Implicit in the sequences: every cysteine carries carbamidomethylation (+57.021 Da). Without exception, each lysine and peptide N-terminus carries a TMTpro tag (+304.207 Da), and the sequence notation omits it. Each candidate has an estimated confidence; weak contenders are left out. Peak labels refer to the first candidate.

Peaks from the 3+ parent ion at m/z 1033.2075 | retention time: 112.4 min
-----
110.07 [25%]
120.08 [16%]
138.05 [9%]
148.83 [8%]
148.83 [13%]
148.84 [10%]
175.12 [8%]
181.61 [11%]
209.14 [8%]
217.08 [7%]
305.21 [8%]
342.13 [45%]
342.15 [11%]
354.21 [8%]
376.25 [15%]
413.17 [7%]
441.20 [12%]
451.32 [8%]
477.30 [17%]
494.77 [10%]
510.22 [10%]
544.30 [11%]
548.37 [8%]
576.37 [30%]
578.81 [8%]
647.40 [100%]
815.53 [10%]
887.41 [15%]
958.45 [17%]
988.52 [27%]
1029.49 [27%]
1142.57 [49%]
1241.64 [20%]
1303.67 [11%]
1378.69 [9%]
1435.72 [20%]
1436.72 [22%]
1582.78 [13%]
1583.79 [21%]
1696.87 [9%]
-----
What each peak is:
m/z 110.07: H immonium
m/z 120.08: F immonium
m/z 175.12: y1
m/z 217.08: internal SE
m/z 305.21: cleaved tag
m/z 342.13: internal PED
m/z 342.15: internal FGH
m/z 354.21: y3-NH3
m/z 376.25: b1
m/z 413.17: internal APED
m/z 441.20: internal PEDV
m/z 477.30: b2
m/z 548.37: a3
m/z 576.37: b3
m/z 647.40: b4
m/z 887.41: y8
m/z 958.45: y9
m/z 988.52: b7
m/z 1029.49: y10
m/z 1142.57: y11
m/z 1241.64: y12
m/z 1303.67: b10
m/z 1378.69: y13
m/z 1435.72: y14
m/z 1436.72: y14 M+1
m/z 1582.78: y15
m/z 1583.79: y15 M+1
Candidate peptides:
* ATVAPEDVSEVIFGHVLAAGCGQNPVR	99%
PTMs: only the fixed ones | Molecular formula: C129[13C]7H218N36[15N]2O42S | Error: +0.6 ppm | Bond coverage: 15 of 26 | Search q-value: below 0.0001 | From protein: Acetyl-CoA acetyltransferase, cytosolic (ACAT2, Q9BWD1) | Position in protein: 45-71 | Protein's organism: Homo sapiens | Order taken from the database: P5-D7, V8-E10, V11-I12, G20-V26

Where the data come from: Taxonomy: Homo sapiens. Conditions of this sample: strain: RPE1; material: cells; tmt mix: wild type and Cdh1 mutant, barasertib and untreated. The sample was digested using trypsin. Spectra were acquired by HCD fragmentation; the instrument was Orbitrap Eclipse.